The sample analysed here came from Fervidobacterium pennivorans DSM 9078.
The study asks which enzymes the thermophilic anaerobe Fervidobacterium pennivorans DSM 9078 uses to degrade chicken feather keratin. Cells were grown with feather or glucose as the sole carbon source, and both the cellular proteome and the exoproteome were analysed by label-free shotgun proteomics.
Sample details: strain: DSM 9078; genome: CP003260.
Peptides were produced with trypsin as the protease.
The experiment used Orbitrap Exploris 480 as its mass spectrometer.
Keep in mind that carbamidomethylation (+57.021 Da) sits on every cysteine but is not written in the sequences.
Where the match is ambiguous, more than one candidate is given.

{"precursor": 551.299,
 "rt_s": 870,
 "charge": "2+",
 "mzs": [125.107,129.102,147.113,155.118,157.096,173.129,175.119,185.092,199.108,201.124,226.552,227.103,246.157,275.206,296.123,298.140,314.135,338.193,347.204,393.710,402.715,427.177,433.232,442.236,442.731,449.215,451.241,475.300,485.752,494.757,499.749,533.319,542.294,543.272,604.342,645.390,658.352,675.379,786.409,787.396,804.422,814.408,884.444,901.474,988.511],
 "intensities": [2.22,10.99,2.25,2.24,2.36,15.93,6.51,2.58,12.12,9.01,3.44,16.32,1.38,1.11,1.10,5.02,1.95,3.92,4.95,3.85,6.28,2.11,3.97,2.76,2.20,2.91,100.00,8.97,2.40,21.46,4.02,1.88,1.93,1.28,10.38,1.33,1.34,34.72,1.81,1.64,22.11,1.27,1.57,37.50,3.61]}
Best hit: LSPEAEKTAR
How sure: 0.99
Modified residues: none | Monoisotopic mass: 1100.5826 Da | Intensity explained: 89% | Bond coverage: 9 of 9 | Residues the ladder does not order: none
Marked peaks:
m/z 175.12: y1
m/z 246.16: y2
m/z 347.20: y3
m/z 475.30: y4
m/z 604.34: y5
m/z 675.38: y6
m/z 338.19: y6++
m/z 804.42: y7
m/z 402.72: y7++
m/z 901.47: y8
m/z 451.24: y8++
m/z 988.51: y9
m/z 494.76: y9++
m/z 201.12: b2
m/z 658.35: y6-NH3
m/z 786.41: y7-H2O
m/z 787.40: y7-NH3
m/z 393.71: y7-H2O++
m/z 884.44: y8-NH3
m/z 442.24: y8-H2O++
m/z 442.73: y8-NH3++
m/z 485.75: y9-H2O++
m/z 173.13: a2
m/z 542.29: precursor-H2O++
m/z 157.10: int SP-CO
m/z 185.09: int SP
m/z 199.11: int PE-CO
m/z 227.10: int PE
m/z 296.12: int SPE-H2O
m/z 298.14: int PEA
m/z 314.14: int SPE